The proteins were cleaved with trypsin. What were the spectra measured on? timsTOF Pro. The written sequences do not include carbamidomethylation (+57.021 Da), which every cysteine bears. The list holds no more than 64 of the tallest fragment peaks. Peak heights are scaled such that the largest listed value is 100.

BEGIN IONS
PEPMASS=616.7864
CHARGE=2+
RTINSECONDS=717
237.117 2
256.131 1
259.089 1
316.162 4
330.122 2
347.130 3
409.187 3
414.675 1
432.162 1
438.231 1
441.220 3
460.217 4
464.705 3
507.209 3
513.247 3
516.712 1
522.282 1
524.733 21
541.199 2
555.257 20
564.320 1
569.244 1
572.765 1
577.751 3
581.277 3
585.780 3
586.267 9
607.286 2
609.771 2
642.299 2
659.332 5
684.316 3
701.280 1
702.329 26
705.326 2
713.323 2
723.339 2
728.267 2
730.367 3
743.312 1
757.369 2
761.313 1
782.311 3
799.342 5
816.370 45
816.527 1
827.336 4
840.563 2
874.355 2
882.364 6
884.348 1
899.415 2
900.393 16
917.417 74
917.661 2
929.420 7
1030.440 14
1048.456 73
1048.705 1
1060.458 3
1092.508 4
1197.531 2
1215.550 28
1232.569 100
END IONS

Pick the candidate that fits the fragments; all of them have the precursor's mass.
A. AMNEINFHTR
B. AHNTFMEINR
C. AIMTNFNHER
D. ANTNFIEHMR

Option C.

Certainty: 0.99
What each peak is: 1232.569 precursor | 917.417 y7 | 1048.456 y8 | 816.370 y6 | 702.329 y5 | 524.733 y8 2+ | 555.257 y4 | 900.393 y7-NH3 | 1030.440 y8-H2O | 929.420 b8 | 799.342 y6-NH3 | 460.217 int. IMTN | 441.220 y3 | 581.277 y9 2+ | 684.316 y5-H2O | 513.247 b5-H2O | 899.415 y7-H2O | 572.765 y9-NH3 2+